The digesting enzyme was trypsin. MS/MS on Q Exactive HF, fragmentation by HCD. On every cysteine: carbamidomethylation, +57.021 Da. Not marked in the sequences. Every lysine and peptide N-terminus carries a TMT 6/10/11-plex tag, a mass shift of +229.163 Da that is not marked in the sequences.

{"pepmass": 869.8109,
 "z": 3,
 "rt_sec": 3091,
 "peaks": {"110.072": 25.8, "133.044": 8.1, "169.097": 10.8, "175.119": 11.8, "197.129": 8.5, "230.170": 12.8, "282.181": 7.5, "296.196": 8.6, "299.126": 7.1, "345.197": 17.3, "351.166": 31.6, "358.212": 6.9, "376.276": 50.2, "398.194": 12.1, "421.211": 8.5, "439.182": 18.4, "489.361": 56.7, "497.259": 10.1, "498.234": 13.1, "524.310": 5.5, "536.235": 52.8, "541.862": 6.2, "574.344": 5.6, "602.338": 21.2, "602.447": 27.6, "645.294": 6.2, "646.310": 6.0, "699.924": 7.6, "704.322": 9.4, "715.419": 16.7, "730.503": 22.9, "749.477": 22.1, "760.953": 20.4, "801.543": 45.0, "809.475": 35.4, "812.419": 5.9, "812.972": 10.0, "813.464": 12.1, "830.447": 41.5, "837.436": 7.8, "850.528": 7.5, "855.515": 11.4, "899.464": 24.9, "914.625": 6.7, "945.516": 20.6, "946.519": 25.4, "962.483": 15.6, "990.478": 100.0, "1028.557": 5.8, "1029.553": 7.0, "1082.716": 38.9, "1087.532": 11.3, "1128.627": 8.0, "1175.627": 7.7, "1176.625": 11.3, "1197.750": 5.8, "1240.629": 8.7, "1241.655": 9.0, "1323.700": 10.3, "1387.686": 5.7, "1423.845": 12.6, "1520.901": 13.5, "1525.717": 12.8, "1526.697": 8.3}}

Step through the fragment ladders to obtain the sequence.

The neutral mass calculated from the precursor m/z 869.8109 and charge 3+ is 2606.411 Da.

y ions read from the C-terminal end; the starting point is water plus a proton (19.018):
y1 376.276: +357.258 = K(+229.16)
y2 489.361: +113.085 = L/I
y3 602.447: +113.086 = L/I
y4 730.503: +128.056 = Q
y5 801.543: +71.040 = A
y6 914.625: +113.082 = L/I
y8 1082.716: +168.091 = a gap that could be A + P
y9 1197.750: +115.034 = D
y11 1423.845: +226.095 = a gap that could be E + P
y12 1520.901: +97.056 = P
Final y -> MH+: 1086.52 = a gap, not read here

b-ion ladder, read starting at the N-terminus, from a single proton (1.007):
b1 345.197: +344.190 = a gap consistent with D, after taking off the terminal +229.16
b? 602.338: +257.141 = a gap that could be R + T
b? 715.419: +113.081 = L/I
b? 830.447: +115.028 = D
b? 990.478: +160.031 = C(+57.02)
b? 1087.532: +97.054 = P
b? 1525.717: +438.185 = a gap, not read here

That gives <gap 344.190><gap 257.141>LDCPP<gap 226.095>D<gap 168.091>LAQLLK; these steps do not settle the rest. Each L may be isoleucine.

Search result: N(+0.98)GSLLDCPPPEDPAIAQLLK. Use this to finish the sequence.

344.190 Da is (+229.16)-N(+0.98), whose residues add up to 344.190.
257.141 Da is GSL, whose residues add up to 257.138.
226.095 Da is PE, whose residues add up to 226.095.
168.091 Da is PA, whose residues add up to 168.090.
Calculated mass 2606.403 Da; observed 2606.411 Da.

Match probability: 0.99
Fragment annotation: 990.48 is b7, 489.36 is y2, 536.24 is internal PPPED, 376.28 is y1, 801.54 is y5, 830.45 is b6, 1082.72 is y8, 809.48 is y13++, 602.45 is y3, 730.50 is y4, 602.34 is b4, 760.95 is y12++, 439.18 is internal PPED, 345.20 is b1, 715.42 is b5, 962.48 is a7, 1520.90 is y12, 230.17 is cleaved tag, 1525.72 is b12, 1423.85 is y11, 1087.53 is b8, 169.10 is internal PA, 421.21 is internal PPPE, 133.04 is imm. C(cam), 282.18 is internal PAI, 914.63 is y6, 541.86 is y8++, 1197.75 is y9, 574.34 is a4